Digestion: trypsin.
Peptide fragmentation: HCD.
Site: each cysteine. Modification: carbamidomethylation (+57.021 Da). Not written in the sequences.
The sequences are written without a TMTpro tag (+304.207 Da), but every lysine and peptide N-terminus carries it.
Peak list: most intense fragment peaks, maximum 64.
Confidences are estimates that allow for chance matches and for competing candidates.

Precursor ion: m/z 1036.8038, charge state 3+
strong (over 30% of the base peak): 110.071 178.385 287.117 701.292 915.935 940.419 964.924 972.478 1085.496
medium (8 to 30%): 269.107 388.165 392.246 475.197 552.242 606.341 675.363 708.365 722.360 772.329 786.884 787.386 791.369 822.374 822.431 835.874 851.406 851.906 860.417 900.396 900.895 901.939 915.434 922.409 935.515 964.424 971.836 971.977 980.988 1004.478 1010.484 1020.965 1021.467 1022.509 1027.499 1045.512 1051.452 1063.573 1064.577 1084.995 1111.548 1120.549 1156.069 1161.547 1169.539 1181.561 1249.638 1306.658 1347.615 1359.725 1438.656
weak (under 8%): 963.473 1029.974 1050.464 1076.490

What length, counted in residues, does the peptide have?
Number of residues: 25.

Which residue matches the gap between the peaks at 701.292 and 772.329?
Spacing 71.037 -> alanine (A), residue mass 71.037.

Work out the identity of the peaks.
y2 +HM at 287.117; y3 +T at 388.165; y4 +S at 475.197; y6 +PE at 701.292; y7 +A at 772.329; y9 +PA at 940.419; y11 +LQ at 1181.561; y13 +EQ at 1438.656; b1 +S at 392.246; b3 +VD at 606.341; b7 at 1161.547; b9 +AD at 1347.615; b12++ +GHE at 835.874; b13++ +E at 900.396; b14++ +Q at 964.424; b15++ +L at 1020.965; b16++ +Q at 1084.995; y2-H2O at 269.107; y9-H2O at 922.409; y10-H2O at 1050.464; y10-NH3 at 1051.452; b4-H3PO4 at 675.363; b5-H3PO4 at 822.431; b6-H3PO4 at 935.515; b7-H3PO4 at 1063.573; b9-H3PO4 at 1249.638; b10-H3PO4 at 1306.658; b11-H3PO4++ at 722.360; b12-H3PO4++ at 786.884; b13-H3PO4++ at 851.406; b14-H3PO4++ at 915.434; b15-H3PO4++ at 971.977; b16-NH3++ at 1076.490; int PESTH at 552.242; immonium H at 110.071; b12-H3PO4++ 13C at 787.386; b13-H3PO4++ 13C at 851.906; b13++ 13C at 900.895; b14-H3PO4++ 13C at 915.935; b14++ 13C at 964.924; b15-H3PO4++ 13C at 972.478; b15++ 13C at 1021.467; b7-H3PO4 13C at 1064.577; b16++ 13C at 1085.496

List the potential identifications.
1. SVDS[+79.9663]FLQADGHEEQLQPAAPESTHM	99%

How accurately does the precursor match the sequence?
Calculated m/z 1036.8029 implies an error of +0.9 ppm.